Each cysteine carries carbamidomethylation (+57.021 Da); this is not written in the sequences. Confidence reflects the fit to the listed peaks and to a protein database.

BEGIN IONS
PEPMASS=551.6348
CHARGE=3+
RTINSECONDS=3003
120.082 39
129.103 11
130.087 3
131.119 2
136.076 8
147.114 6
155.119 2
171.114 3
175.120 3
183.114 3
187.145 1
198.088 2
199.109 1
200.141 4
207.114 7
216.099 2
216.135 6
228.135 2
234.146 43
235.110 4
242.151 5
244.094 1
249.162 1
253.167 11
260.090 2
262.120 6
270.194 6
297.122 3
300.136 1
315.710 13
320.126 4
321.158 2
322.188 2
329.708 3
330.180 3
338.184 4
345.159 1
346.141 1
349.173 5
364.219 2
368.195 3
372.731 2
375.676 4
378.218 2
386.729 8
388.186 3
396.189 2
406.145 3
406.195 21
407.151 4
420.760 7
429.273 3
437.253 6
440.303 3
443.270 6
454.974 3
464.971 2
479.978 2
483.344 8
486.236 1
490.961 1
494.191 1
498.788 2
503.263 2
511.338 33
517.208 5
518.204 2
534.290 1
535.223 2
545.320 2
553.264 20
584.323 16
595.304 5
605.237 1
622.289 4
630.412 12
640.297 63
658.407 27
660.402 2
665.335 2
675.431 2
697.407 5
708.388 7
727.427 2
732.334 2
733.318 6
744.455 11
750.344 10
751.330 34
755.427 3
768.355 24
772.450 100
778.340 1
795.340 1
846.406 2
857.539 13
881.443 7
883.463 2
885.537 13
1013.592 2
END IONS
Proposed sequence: LRIGAFNIQSFGDSK
Confidence: confident, 99%
Mods: none
Source protein: Deoxyribonuclease-1-like 2 (DNASE1L2, Q92874)
Protein positions: 22-36
Taxon: Homo sapiens
Neutral mass: 1651.883 Da
Annotation: 147.114: y1, 234.146: y2, 349.173: y3, 406.195: y4, 553.264: y5, 640.297: y6, 768.355: y7, 881.443: y8, 270.194: b2, 440.303: b4, 511.338: b5, 658.407: b6, 329.708: b6++, 772.450: b7, 386.729: b7++, 885.537: b8, 443.270: b8++, 1013.592: b9, 129.103: y1-H2O, 130.087: y1-NH3, 216.135: y2-H2O, 388.186: y4-H2O, 622.289: y6-H2O, 750.344: y7-H2O, 751.330: y7-NH3, 375.676: y7-H2O++, 253.167: b2-NH3, 755.427: b7-NH3, 378.218: b7-NH3++, 498.788: b9-NH3++, 483.344: a5, 630.412: a6, 744.455: a7, 857.539: a8, 171.114: IG internal, 198.088: QS-H2O internal, 200.141: NI-CO internal, 207.114: SF-CO internal, 216.099: QS internal, 228.135: NI internal, 235.110: SF internal, 242.151: IQ internal, 260.090: GDS internal, 262.120: FN internal, 320.126: FGD internal, 503.263: FNIQ internal, 120.082: Imm-F

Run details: The specimen is from Homo sapiens. The data were collected using HCD fragmentation.